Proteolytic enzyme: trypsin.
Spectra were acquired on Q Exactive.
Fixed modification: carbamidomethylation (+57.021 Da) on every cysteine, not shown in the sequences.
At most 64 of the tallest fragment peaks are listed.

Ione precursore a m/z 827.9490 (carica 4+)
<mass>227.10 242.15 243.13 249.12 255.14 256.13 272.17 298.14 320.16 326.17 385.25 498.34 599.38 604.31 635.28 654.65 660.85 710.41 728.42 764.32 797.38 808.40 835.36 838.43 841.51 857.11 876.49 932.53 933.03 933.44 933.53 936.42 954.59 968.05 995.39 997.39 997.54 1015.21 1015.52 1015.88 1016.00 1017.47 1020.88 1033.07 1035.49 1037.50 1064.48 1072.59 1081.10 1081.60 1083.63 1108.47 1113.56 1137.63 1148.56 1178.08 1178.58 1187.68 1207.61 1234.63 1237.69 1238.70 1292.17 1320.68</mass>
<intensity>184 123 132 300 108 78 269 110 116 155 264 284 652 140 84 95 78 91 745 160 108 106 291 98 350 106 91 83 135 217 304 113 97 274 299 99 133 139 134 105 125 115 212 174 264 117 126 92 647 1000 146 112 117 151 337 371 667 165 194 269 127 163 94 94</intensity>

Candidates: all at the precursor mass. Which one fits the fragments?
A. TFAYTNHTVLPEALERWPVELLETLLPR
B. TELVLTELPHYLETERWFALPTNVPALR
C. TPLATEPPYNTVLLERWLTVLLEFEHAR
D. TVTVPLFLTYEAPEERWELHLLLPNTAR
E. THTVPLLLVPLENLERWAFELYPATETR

A

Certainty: very strong, 99%
Fragment annotation:
- y2, 272.17
- y3, 385.25
- y4, 498.34
- y5, 599.38
- y6, 728.42
- y7, 841.51
- y8, 954.59
- y9, 1083.63
- y15^2, 932.53
- y16^2, 968.05
- y18^2, 1081.10
- y21^2, 1237.69
- y26^3, 1020.88
- b2, 249.12
- b3, 320.16
- b8, 936.42
- b9, 1035.49
- b10, 1148.56
- b19^2, 1113.56
- b20^2, 1178.08
- b21^2, 1234.63
- y2-NH3, 255.14
- y6-H2O, 710.41
- b9-H2O, 1017.47
- internal PE, 227.10
- internal LE, 243.13
- internal PEA, 298.14
- internal PVE, 326.17
- y15^2 iso1, 933.03
- y18^2 iso1, 1081.60
- b20^2 iso1, 1178.58